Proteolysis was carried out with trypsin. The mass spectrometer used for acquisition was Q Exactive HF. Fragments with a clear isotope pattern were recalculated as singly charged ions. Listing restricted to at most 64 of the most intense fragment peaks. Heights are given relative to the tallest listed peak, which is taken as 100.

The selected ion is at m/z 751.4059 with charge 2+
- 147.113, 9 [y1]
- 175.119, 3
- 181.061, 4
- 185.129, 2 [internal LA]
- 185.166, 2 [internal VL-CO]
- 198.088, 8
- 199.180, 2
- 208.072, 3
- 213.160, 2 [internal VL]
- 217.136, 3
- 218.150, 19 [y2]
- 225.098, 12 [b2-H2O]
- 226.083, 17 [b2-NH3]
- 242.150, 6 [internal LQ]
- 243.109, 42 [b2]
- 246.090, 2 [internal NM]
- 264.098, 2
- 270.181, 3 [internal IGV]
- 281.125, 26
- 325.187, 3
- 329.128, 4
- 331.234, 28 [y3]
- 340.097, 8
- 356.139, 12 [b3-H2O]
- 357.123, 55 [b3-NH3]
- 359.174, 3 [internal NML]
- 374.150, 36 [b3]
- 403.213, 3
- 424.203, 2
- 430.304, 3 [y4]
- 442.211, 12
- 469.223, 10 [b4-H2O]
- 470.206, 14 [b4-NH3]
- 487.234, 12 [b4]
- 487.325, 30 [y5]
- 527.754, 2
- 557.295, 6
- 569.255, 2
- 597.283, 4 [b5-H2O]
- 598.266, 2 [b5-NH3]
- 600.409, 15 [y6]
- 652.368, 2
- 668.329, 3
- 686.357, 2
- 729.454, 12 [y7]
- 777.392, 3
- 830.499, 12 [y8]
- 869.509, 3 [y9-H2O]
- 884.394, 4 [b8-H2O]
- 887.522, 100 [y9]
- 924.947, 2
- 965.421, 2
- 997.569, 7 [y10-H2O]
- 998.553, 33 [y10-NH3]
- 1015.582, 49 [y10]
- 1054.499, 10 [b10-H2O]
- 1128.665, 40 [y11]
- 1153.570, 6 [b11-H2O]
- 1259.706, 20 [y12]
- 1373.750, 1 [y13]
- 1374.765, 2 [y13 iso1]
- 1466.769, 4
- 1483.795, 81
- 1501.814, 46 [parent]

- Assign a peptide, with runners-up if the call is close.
  1. QNMLQGTEIGVLAK, 0.99